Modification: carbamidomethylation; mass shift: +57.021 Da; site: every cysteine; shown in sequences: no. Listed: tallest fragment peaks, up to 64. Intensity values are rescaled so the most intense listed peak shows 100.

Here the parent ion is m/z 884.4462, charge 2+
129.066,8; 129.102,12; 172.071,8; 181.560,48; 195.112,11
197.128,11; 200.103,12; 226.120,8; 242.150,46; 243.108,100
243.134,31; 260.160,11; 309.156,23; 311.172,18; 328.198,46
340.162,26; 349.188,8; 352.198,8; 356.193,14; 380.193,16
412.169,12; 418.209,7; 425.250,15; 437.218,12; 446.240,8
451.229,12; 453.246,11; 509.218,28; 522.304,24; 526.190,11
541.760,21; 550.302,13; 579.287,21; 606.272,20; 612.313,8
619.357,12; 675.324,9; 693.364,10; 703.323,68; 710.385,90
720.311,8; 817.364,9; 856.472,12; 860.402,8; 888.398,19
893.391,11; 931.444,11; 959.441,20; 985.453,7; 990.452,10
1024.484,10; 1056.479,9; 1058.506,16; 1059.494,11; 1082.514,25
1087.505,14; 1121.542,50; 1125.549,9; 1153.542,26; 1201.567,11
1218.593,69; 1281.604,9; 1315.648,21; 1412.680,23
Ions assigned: y(2) (260.160) | y(7) (710.385) | y(10) (1024.484) | y(11) (1121.542) | y(12) (1218.593) | y(13) (1315.648) | b(2) (129.066) | b(3) (243.108) | b(4) (356.193) | b(5) (453.246) | b(6) (550.302) | b(11) (1058.506) | y(2)-H2O (242.150) | y(2)-NH3 (243.134) | y(7)-NH3 (693.364) | y(12)-NH3 (1201.567) | a(4) (328.198) | a(5) (425.250) | a(6) (522.304) | int(PPN) (309.156) | int(PPPG) (349.188) | int(PPNA) (380.193) | int(PPPPG) (446.240) | int(PPNAA) (451.229) | int(PPPGC) (509.218) | int(PPNAAQ) (579.287) | int(PPPPGC) (606.272)
Best hit: AGNIPPPPPGCPPNAAQL - 99%
Molecular formula: C78H122N22O23S | Calculated mass: 1766.8774 Da | Error: +0.3 ppm | Order not fixed by the main ion series: A1-G2, P9-C11, P12-A16, Q17-L18

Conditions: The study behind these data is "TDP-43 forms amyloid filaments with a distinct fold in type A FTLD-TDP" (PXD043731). Organism: Homo sapiens. The peptides come from proteins digested with chymotrypsin. Instrument = Orbitrap Eclipse; fragmentation = HCD.